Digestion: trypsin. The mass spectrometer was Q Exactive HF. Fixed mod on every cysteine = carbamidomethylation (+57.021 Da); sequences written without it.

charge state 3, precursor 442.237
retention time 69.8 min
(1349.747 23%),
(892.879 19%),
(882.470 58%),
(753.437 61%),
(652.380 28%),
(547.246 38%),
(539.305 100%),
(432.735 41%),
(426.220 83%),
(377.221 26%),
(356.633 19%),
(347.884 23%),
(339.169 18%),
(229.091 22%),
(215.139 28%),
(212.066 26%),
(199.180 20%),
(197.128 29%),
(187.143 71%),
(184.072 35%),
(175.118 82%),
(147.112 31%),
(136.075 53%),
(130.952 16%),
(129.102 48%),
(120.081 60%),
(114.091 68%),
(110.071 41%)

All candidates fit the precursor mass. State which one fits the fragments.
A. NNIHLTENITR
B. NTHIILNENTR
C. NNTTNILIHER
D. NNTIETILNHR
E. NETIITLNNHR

NNTIETILNHR, candidate D.

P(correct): 99%
Peak identities: y_4 (539.305), y_3 (426.220), y_1 (175.118), int TI-28 (187.143), y_6 (753.437), y_7 (882.470), H immonium (110.071), y_7-18^2 (432.735), int TI-18 (197.128), int TI (215.139), y_5 (652.380), b_2-17 (212.066), y_6^2 (377.221), b_2 (229.091)